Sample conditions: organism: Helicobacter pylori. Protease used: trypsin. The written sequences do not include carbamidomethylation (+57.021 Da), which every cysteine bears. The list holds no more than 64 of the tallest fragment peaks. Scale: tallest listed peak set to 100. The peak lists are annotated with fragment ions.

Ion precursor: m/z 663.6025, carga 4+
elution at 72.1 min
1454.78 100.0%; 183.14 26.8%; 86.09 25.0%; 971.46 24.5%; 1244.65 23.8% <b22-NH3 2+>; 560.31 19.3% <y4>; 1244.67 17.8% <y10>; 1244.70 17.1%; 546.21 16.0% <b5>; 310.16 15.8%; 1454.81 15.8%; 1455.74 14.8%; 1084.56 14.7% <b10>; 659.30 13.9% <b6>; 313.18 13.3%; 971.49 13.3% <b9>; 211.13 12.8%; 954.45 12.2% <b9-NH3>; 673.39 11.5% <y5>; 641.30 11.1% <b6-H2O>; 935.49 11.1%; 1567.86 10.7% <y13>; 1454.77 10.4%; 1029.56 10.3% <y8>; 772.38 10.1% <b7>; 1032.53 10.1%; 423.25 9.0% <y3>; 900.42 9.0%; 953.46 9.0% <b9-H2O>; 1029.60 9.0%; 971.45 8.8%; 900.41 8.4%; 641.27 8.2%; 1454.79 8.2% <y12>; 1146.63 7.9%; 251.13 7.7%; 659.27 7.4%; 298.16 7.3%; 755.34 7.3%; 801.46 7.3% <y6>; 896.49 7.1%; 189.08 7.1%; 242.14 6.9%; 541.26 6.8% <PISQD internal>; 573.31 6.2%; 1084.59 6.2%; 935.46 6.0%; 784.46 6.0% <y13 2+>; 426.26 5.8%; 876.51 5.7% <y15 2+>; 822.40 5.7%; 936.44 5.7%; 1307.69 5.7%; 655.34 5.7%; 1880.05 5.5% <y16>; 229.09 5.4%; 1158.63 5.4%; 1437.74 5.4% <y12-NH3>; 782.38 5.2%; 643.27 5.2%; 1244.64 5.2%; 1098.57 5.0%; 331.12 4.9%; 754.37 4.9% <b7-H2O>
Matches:
1. DTNNTLIQALIPISQDLQIHIYK, probability 99%
Modified residues: none
Mass error: -19.6 ppm
Cleavages seen: 13 of 22
Observed mass: 2650.381 Da